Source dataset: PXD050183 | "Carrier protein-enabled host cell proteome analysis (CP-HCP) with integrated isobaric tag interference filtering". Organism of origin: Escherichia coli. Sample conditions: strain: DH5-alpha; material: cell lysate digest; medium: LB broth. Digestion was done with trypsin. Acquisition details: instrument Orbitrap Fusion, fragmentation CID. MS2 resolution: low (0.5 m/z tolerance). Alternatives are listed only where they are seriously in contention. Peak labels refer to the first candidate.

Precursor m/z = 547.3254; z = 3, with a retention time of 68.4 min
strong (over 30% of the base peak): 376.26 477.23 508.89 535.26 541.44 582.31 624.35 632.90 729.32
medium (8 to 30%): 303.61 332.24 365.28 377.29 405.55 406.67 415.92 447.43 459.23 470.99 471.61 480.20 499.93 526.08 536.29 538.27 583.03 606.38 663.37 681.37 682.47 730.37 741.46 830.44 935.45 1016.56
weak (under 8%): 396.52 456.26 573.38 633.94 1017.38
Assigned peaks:
y1	376.26
y2	477.23
y3	624.35
y4	681.37
y5^2	405.55
y6^2	456.26
b3	573.38
b5	729.32
b5^2	365.28
b6	830.44
b6^2	415.92
b7^2	480.20
b8	1016.56
b8^2	508.89
b9^2	582.31
b10^2	632.90
y2-18	459.23
y3-18	606.38
y4-18	663.37
y6-18^2	447.43
b6-18^2	406.67
b8-18^2	499.93
precursor-18^3	541.44
y1 M+1	377.29
y4 M+1	682.47
b5 M+1	730.37
b8 M+1	1017.38
Suggested sequence: (tmt)-MVIGVTEGFTK(tmt) (high, 99%)
Mods: a TMT 6/10/11-plex tag on the N-terminus and a TMT 6/10/11-plex tag on K11 | Mass error: +7.5 ppm | Explained intensity: 79% | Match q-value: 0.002 | Protein's organism: Escherichia coli | Order taken from the database: M1-I3, G4-V5